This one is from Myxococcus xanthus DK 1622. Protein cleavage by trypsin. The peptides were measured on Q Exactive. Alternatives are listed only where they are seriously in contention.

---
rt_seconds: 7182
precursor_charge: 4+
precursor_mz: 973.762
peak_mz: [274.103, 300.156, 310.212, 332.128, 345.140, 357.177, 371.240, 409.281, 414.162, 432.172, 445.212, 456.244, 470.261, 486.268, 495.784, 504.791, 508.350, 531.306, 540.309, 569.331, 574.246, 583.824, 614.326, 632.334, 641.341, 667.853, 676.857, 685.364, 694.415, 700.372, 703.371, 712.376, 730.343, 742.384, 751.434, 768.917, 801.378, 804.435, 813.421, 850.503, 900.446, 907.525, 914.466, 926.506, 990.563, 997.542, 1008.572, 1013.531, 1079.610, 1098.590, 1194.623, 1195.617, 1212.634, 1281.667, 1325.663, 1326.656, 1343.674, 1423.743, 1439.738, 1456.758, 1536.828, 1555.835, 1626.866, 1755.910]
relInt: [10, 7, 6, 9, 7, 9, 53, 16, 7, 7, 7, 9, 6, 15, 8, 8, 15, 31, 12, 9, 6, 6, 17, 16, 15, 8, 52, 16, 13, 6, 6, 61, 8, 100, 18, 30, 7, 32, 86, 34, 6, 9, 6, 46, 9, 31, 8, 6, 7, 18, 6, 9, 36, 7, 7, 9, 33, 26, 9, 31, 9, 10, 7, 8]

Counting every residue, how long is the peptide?
Residue count: 40.

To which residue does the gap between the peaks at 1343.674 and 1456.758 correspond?
Gap of 113.084 observed, consistent with residue mass 113.084 for leucine or isoleucine (L/I).

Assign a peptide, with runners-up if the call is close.
VPVIVDAGVGTASDAAIAMELGVEAVLMNTAIAGAQDPVR - confident, 99%

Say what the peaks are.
{"371.240": "y3+", "486.268": "y4+", "614.326": "y5+", "685.364": "y6+", "742.384": "y7+", "813.421": "y8+", "926.506": "y9+", "997.542": "y10+", "1098.590": "y11+", "1212.634": "y12+", "1343.674": "y13+", "1456.758": "y14+", "1555.835": "y15+", "1626.866": "y16+", "1755.910": "y17+", "409.281": "b4+", "508.350": "b5+", "694.415": "b7+", "751.434": "b8+", "850.503": "b9+", "907.525": "b10+", "1008.572": "b11+", "1079.610": "b12+", "1281.667": "b14+", "1423.743": "b16+", "1536.828": "b17+", "1194.623": "y12-H2O+", "1195.617": "y12-NH3+", "1325.663": "y13-H2O+", "1326.656": "y13-NH3+", "1439.738": "y14-NH3+", "990.563": "b11-H2O+", "274.103": "internal ASD", "300.156": "internal ELG", "310.212": "internal PVI", "332.128": "internal AME", "345.140": "internal ASDA", "357.177": "internal GVEA", "445.212": "internal IAME"}

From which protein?
Thiazole synthase (thiG, Q1D7A6), residues 183 to 222.

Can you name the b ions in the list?
b4, b5, b7, b8, b9, b10, b11, b12, b14, b16 and b17.

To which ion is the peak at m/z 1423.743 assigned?
The peak at m/z 1423.743 belongs to b16+, i.e. the first 16 residues (VPVIVDAGVGTASDAA), charge 1+.